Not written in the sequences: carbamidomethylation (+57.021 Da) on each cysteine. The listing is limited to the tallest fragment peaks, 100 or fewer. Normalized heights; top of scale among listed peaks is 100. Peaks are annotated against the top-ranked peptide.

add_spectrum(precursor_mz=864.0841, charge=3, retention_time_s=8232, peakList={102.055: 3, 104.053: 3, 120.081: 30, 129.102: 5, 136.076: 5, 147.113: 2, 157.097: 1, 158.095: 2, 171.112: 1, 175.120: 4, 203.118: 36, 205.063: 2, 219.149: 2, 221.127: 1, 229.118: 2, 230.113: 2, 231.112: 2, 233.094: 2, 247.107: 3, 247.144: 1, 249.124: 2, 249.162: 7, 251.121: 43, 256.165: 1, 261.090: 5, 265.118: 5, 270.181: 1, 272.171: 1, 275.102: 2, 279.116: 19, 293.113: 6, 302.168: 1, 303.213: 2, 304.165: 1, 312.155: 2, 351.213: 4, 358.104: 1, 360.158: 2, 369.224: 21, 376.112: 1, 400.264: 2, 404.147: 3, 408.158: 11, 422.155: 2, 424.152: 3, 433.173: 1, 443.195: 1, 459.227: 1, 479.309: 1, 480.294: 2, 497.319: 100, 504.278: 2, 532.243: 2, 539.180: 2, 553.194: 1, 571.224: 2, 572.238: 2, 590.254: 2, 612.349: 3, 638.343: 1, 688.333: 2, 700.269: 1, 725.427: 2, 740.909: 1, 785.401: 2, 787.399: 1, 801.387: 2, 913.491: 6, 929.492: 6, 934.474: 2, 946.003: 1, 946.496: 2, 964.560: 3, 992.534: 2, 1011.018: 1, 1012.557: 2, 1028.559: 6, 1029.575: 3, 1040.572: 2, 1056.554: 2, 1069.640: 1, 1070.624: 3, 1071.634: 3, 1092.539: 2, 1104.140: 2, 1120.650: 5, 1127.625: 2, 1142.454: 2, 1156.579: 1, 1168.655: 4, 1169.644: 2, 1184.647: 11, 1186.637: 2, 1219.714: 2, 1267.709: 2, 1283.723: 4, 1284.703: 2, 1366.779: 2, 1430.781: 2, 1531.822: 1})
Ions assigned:
- 147.11: y1
- 303.21: y2
- 400.26: y3
- 497.32: y4
- 249.16: y4^2
- 612.35: y5
- 725.43: y6
- 929.49: y8
- 1028.56: y9
- 1127.63: y10
- 1184.65: y11
- 1283.72: y12
- 1430.78: y13
- 1531.82: y14
- 946.00: y17^2
- 1156.58: y20^2
- 279.12: b2
- 408.16: b3
- 571.22: b4
- 700.27: b5
- 129.10: y1-H2O
- 479.31: y4-H2O
- 480.29: y4-NH3
- 964.56: y9-CH4SO
- 1120.65: y11-CH4SO
- 1219.71: y12-CH4SO
- 1366.78: y13-CH4SO
- 1142.45: b9-H2O
- 251.12: a2
- 157.10: int VG
- 205.06: int GM[+15.9949]
- 219.15: int FV-CO
- 221.13: int TF-CO
- 229.12: int DL
- 231.11: int TF-H2O
- 233.09: int ME-CO
- 247.14: int FV
- 249.12: int TF
- 256.17: int VGV
- 261.09: int ME
- 265.12: int EY-CO
- 275.10: int EY-H2O
- 293.11: int EY
- 304.17: int FVG
- 351.21: int PPR
- 360.16: int MDL
- 404.15: int EYE-H2O
- 422.16: int EYE
- 424.15: int MEY
- 433.17: int GM[+15.9949]LD
- 539.18: int YEMD
- 553.19: int MEYE
- 102.06: imm(E)
- 104.05: imm(M)
- 120.08: imm(F)
- 136.08: imm(Y)
Matches:
1) FMEYEMDLTFVGVVGM[+15.9949]LDPPRK - high
Modifications: oxidation on M16 | Chemical formula: C117H180N26O34S3 | Share of listed intensity explained: 71% | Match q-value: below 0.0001 | Protein's organism: Mus musculus | Observed mass: 2589.230 Da | Residues the ladder does not order: F1-M2, M6-L8, G15-M16

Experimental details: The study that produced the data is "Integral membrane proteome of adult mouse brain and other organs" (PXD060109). In terms of species, the sample is from Mus musculus. Experimental condition: genotype: wild type; material: skeletal muscle; extract: integral membrane fraction (carbonate-extracted); time: adult. The protease used was trypsin.